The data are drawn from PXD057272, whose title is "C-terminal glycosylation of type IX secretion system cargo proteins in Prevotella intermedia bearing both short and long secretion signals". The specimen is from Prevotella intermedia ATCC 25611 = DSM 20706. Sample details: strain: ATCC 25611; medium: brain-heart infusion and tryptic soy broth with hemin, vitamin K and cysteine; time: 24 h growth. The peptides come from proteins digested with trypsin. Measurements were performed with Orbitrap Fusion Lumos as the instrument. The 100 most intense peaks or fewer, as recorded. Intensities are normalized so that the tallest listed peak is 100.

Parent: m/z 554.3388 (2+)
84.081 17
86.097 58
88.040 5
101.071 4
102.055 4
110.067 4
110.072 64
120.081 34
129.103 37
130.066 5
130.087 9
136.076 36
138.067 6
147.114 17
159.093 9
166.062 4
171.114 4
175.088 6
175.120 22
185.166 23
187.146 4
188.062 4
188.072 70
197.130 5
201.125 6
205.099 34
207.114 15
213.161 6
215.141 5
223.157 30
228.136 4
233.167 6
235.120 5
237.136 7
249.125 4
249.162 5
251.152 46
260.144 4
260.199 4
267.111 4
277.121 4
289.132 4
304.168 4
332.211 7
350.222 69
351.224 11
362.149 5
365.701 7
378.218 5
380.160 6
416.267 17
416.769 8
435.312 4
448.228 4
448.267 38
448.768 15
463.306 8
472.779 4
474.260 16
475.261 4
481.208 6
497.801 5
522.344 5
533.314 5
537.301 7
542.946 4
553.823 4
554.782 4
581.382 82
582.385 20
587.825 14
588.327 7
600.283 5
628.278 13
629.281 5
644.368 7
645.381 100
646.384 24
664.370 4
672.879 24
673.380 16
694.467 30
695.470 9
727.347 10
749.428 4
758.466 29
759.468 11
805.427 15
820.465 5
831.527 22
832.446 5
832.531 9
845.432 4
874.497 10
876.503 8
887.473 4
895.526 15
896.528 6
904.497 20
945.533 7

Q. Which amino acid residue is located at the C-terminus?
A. Arginine (R)

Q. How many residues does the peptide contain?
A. Residues: 9.

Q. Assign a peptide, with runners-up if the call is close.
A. LVHLPM[+15.9949]LLR
Estimated confidence: very strong

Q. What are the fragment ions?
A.
ion	m/z
y1	175.120
y5	645.381
y6	758.466
y7	895.526
y7 2+	448.267
y8 2+	497.801
b2	213.161
b3	350.222
b4	463.306
y5-CH4SO	581.382
y6-CH4SO	694.467
y7-CH4SO	831.527
y7-CH4SO 2+	416.267
b3-H2O	332.211
a2	185.166
a4	435.312
precursor-CH4SO 2+	522.344
immonium L/I	86.097
immonium H	110.072
b3 13C	351.224
y7-CH4SO 2+ 13C	416.769
y7 2+ 13C	448.768
y5-CH4SO 13C	582.385
y5 13C	646.384
y6-CH4SO 13C	695.470
y6 13C	759.468
y7-CH4SO 13C	832.531
y7 13C	896.528
Apparently also in the isolation window: HEVDFVLAFKPTEK (3+, m/z 553.96): y1 147.114, b2 267.111, y4 474.260, b4 481.208, b5 628.278, b6 727.347, y6 749.428, y7 820.465